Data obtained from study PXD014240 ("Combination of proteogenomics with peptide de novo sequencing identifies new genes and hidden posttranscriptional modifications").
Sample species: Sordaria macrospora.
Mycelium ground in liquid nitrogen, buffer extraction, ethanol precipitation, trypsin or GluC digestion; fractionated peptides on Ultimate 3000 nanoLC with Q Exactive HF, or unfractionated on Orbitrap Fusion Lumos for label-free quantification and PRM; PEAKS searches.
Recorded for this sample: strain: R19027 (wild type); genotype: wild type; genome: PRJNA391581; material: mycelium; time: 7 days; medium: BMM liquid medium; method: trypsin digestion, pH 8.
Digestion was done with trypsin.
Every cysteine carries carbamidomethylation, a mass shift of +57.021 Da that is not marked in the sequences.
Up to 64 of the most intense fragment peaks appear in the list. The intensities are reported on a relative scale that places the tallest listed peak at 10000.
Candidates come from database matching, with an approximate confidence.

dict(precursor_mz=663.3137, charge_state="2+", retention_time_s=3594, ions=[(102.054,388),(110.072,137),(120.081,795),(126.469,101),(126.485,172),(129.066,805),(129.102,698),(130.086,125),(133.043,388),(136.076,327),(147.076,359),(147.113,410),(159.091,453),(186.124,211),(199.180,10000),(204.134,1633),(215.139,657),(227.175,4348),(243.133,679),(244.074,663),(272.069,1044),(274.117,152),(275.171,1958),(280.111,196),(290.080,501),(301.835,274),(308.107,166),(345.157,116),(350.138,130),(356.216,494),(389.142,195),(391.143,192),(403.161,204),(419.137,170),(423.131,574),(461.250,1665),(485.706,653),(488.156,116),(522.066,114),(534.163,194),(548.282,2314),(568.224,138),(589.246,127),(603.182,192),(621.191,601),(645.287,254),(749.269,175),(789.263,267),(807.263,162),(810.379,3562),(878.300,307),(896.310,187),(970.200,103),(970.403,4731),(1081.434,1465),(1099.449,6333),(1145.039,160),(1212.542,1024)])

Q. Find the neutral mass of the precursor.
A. By the relation M = (m/z − 1.00728) × 2, M is 1324.613 Da.

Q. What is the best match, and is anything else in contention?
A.
#1 LLECFDSWAGK (secure, 99%)

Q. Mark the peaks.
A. 102.054 imm E; 120.081 imm F; 129.066 internal AG; 129.102 y1-H2O; 130.086 y1-NH3; 133.043 imm C(cam); 147.113 y1; 159.091 imm W; 186.124 y2-H2O; 199.180 a2; 204.134 y2; 215.139 internal LE-CO; 227.175 b2; 243.133 internal LE; 272.069 internal EC-H2O; 274.117 internal SW; 275.171 y3; 280.111 internal CF-CO; 290.080 internal EC; 308.107 internal CF; 345.157 internal SWA; 356.216 b3; 389.142 internal DSW; 403.161 internal LEC; 423.131 internal CFD; 461.250 y4; 485.706 y8++; 548.282 y5; 810.379 y7; 970.403 y8; 1081.434 y9-H2O; 1099.449 y9; 1212.542 y10

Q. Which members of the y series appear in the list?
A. y1, y2, y3, y4, y5, y7, y8, y9 and y10.

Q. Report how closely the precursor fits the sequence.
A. The m/z calculates to 663.3134, so the error is +0.5 ppm.

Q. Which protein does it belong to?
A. 7alpha-cephem-methoxylase P8 chain (SMACR_02342, A0A8S8ZXA4), residues 251 to 261.